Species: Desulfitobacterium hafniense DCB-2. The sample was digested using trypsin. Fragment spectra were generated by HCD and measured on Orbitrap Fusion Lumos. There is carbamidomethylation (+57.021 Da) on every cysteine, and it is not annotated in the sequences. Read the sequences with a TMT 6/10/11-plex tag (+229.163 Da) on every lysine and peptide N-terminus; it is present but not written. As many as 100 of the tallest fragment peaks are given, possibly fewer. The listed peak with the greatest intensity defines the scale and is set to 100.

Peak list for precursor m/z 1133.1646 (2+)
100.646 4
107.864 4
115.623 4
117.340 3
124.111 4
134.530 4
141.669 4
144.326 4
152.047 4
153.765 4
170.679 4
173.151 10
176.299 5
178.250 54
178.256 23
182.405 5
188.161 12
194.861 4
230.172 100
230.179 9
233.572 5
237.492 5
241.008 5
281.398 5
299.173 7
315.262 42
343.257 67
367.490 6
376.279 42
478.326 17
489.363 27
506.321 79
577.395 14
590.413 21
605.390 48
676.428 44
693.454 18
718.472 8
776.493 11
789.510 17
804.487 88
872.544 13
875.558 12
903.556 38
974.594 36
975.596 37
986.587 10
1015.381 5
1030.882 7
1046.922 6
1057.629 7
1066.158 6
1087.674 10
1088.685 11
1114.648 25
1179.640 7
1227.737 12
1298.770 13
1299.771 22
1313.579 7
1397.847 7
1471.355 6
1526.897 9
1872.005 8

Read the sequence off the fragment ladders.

Precursor: m/z 1133.1646; charge: 2+; neutral mass: 2264.315 Da.

y ladder, starting at 19.018 for water plus a proton, read from the C-terminus:
y1 376.279: +357.261 = K(+229.16)
y2 489.363: +113.084 = L/I
y3 590.413: +101.050 = T
y4 718.472: +128.059 = Q
y5 789.510: +71.038 = A
Remainder from the last y ion to MH+: 1475.81 = unidentified residues

The b ions, taken from the N-terminus, build up from a proton (1.007):
b1 343.257: +342.250 = L/I with the terminal +229.16
b2 506.321: +163.064 = Y
b3 605.390: +99.069 = V
b4 676.428: +71.038 = A
b5 804.487: +128.059 = Q
b6 903.556: +99.069 = V
b7 974.594: +71.038 = A
b8 1087.674: +113.080 = L/I

From b 1087.674, y 789.510 and the neutral mass: 389.15 = unidentified residues

These steps get as far as LYVAQVAL(389.15 Da)AQTLK, leaving the gaps open. L = Leu or Ile.

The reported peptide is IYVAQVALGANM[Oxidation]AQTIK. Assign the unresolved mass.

389.15 Da is GANM[Oxidation], whose residues add up to 389.137.
Its calculated mass is 2264.297 Da, and the precursor gives 2264.315.

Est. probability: 0.99
Explained peaks:
230.172	whole tag
299.173	VAQ internal
315.262	a1
343.257	b1
376.279	y1
478.326	a2
489.363	y2
506.321	b2
577.395	a3
590.413	y3
605.390	b3
676.428	b4
718.472	y4
776.493	a5
789.510	y5
804.487	b5
872.544	y6-CH4SO
875.558	a6
903.556	b6
974.594	b7
975.596	b7 isotope
986.587	y7-CH4SO
1057.629	y8-CH4SO
1087.674	b8
1088.685	b8 isotope
1114.648	y9-CH4SO
1227.737	y10-CH4SO
1298.770	y11-CH4SO
1397.847	y12-CH4SO